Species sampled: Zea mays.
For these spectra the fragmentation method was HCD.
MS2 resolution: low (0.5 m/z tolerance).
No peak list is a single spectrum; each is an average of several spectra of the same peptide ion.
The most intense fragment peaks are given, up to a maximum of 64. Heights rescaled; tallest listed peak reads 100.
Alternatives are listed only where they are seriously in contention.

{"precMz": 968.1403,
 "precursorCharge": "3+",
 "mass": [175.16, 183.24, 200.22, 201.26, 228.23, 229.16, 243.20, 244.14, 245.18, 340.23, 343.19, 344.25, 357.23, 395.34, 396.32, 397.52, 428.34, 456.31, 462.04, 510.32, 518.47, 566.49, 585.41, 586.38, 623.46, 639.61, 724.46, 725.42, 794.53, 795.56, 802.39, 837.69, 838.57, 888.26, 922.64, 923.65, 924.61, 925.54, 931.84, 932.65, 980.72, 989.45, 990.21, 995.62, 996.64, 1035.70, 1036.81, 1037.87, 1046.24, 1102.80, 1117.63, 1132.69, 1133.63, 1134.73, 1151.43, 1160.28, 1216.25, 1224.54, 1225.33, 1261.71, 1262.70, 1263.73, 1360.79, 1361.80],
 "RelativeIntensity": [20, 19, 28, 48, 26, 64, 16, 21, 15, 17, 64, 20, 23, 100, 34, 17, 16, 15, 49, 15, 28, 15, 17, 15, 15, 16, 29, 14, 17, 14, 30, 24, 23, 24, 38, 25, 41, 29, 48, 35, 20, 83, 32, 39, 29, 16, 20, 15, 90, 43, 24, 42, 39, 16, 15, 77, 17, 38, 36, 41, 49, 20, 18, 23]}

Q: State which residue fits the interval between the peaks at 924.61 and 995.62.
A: The spacing comes out at 71.01. That corresponds to alanine (A), residue mass 71.04.

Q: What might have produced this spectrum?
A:
* VENLEDLLDSTANQVEHASLTLDGYR 99%

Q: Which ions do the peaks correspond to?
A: 175.16 (y1); 201.26 (a2); 229.16 (b2); 343.19 (b3); 395.34 (y3); 396.32 (y3 M+1); 428.34 (a4); 456.31 (b4); 510.32 (y4); 585.41 (b5); 623.46 (y5); 724.46 (y6); 725.42 (y6 M+1); 802.39 (y14++); 837.69 (y15++); 888.26 (y16++); 924.61 (y8); 925.54 (y8 M+1); 931.84 (y17++); 989.45 (y18++); 995.62 (y9); 996.64 (y9 M+1); 1036.81 (y19-H2O++); 1132.69 (y10); 1224.54 (y22++); 1261.71 (y11); 1360.79 (y12)

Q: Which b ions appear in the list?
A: b2, b3, b4 and b5.

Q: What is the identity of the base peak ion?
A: The ion y3 gives the peak at m/z 395.34; it corresponds to the last 3 residues (GYR), charge 1+.

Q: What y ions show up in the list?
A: y1, y3, y4, y5, y6, y8, y9, y10, y11, y12, y14, y15, y16, y17, y18 and y22.